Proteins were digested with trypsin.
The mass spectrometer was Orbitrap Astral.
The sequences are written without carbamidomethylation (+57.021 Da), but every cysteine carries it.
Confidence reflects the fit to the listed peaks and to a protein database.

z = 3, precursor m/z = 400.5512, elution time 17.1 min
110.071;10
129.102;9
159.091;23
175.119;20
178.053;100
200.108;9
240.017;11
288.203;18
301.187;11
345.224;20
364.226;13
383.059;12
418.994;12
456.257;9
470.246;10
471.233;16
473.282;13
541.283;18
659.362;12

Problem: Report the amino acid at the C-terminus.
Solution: Arginine, written R.

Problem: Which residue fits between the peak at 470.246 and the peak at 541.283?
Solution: Gap of 71.037 observed, consistent with residue mass 71.037 for alanine (A).

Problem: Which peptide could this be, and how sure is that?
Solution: RNQAAWQGLR
Est. probability: 99%

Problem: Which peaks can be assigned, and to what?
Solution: Imm-W = 159.091; y1 = 175.119; b3^2+ = 200.108; y2 = 288.203; y3 = 345.224; y4-NH3 = 456.257; b4 = 470.246; y4 = 473.282; b5 = 541.283; y5 = 659.362

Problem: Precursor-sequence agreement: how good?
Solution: Error in ppm: -0.1 (calculated m/z 400.5513).